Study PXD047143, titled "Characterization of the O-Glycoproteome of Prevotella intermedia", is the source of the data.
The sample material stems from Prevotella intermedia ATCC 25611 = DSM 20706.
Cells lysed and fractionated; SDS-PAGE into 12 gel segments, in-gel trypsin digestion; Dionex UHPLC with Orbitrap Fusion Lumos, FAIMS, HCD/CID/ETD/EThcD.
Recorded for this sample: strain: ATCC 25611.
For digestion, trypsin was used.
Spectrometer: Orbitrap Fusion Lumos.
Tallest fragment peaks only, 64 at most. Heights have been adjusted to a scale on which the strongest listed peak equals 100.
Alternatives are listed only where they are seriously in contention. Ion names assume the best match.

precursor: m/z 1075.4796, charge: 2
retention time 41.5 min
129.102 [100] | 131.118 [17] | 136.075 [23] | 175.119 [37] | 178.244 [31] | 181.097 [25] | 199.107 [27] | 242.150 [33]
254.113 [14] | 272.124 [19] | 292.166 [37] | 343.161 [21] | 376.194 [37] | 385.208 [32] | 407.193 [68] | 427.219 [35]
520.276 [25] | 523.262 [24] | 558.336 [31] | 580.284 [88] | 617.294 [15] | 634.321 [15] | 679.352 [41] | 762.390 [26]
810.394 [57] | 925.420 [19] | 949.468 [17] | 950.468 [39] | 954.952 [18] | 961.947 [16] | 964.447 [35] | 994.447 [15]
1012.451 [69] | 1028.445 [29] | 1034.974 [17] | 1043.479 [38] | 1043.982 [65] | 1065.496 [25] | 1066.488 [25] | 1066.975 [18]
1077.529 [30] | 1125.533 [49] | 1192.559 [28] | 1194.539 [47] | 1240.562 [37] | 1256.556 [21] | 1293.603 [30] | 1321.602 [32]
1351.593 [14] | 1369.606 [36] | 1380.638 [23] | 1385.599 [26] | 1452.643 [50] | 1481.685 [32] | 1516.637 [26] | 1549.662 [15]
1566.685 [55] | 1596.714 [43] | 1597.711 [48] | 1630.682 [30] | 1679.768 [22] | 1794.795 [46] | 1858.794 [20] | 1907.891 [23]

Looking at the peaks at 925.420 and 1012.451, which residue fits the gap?
Here the gap is 87.031, a match for serine (S) with its residue mass of 87.032.

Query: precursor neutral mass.
First m/z − 1.00728, then × 2: 2148.945 Da.

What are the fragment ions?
[(175.12, "y1 +R"), (376.19, "y3 +SN"), (523.26, "y4 +F"), (580.28, "y5 +G"), (679.35, "y6 +V"), (810.39, "y7 +M"), (925.42, "y8 +D"), (1012.45, "y9 +S"), (1125.53, "y10 +I"), (1240.56, "y11 +D"), (1369.61, "y12 +E"), (1516.64, "y13 +M(ox)"), (1630.68, "y14 +N"), (1858.79, "y16 +DL"), (292.17, "b2 +YK"), (407.19, "b3 +D"), (520.28, "b4 +L"), (634.32, "b5 +N"), (994.45, "y9-H2O"), (1351.59, "y12-H2O"), (1452.64, "y13-CH4SO"), (1566.69, "y14-CH4SO"), (1679.77, "y15-CH4SO"), (1794.80, "y16-CH4SO"), (617.29, "b5-NH3"), (1043.48, "prec-CH4SO++"), (1066.98, "prec-NH3++"), (343.16, "internal DLN"), (136.08, "imm(Y)"), (1043.98, "prec-CH4SO++ isotope")]

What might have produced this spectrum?
YKDLNM(ox)EDISDMVGFSNR (confident)